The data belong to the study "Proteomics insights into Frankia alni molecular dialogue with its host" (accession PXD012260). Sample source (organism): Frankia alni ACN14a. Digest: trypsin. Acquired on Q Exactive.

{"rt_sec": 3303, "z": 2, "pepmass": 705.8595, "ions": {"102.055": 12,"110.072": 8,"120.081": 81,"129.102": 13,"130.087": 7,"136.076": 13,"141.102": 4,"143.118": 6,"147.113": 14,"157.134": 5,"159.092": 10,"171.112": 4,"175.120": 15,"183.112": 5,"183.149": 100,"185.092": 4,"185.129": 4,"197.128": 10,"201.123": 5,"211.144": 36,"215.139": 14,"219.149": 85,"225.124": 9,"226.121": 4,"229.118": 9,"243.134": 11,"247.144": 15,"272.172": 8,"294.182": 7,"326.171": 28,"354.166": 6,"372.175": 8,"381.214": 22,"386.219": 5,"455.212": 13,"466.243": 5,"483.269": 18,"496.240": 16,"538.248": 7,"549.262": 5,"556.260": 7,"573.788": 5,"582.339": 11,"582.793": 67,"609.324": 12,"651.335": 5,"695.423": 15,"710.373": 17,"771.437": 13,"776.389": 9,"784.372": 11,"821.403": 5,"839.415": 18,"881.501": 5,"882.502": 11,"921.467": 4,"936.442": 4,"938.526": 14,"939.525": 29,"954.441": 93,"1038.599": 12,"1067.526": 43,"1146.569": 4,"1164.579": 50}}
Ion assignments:
- 102.055: immonium E
- 120.081: immonium F
- 129.102: y1-H2O
- 130.087: y1-NH3
- 147.113: y1
- 183.149: int. PL-CO
- 197.128: int. VP
- 201.123: int. LD-CO
- 211.144: int. PL
- 215.139: int. TI
- 219.149: a2
- 229.118: int. LD
- 247.144: b2
- 294.182: y2
- 326.171: int. PLD
- 381.214: y3
- 455.212: int. PLDE
- 496.240: y4
- 556.260: int. PLDET
- 573.788: y10-H2O^2
- 582.793: y10^2
- 609.324: y5
- 710.373: y6
- 821.403: y7-H2O
- 839.415: y7
- 954.441: y8
- 1067.526: y9
- 1146.569: y10-H2O
- 1164.579: y10
Leading candidate: FVPLDETIDSFK
ID confidence: 99%
Elemental formula: C66H99N13O21
Calculated mass: 1409.7078 Da
Explained intensity: 72%
Cleavages seen: 10 of 11
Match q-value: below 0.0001
From protein: ATP synthase subunit beta (atpD, Q0RDB4)
Precursor neutral mass: 1409.704 Da
Order not shown by the fragments: F1-V2